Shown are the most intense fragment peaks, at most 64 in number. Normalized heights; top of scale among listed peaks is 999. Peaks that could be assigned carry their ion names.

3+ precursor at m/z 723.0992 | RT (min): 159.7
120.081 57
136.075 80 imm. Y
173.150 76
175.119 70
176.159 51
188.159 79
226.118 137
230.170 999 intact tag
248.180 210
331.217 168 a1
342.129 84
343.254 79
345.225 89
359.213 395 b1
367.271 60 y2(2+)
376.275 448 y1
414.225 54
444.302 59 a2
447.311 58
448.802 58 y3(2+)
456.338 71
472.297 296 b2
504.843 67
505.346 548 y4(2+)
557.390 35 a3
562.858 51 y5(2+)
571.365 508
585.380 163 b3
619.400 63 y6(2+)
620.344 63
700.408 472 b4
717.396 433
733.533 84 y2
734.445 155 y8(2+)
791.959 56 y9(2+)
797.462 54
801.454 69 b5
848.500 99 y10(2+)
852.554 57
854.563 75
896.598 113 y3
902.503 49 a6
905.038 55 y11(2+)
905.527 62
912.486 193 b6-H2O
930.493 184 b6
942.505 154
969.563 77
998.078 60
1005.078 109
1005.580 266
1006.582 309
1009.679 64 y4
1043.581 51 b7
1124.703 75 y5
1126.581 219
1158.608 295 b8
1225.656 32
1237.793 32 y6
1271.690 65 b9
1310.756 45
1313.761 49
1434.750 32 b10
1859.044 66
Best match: [+229.1629]-ELLDTELDLYK[+229.1629]K[+229.1629]
Match probability: 99%
Modified residues: a TMT 6/10/11-plex tag on the N-terminus, a TMT 6/10/11-plex tag on K11 and a TMT 6/10/11-plex tag on K12
Elemental formula: C91[13C]12H170N17[15N]3O29
Error: +0.1 ppm
Explained intensity: 59%
Cleavages seen: 11 of 11
Species: Homo sapiens
Observed mass: 2166.276 Da
Residues the ladder does not order: none

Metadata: Source organism: Homo sapiens. Conditions of this sample: material: lung tissue; clinical group: never-smoker lung adenocarcinoma without EGFR or ALK alteration; extract: tryptic peptides, high-pH reversed-phase fraction, global proteome; fraction: 18. Proteins were cut into peptides with trypsin. Fragment spectra were generated by HCD and measured on Q Exactive.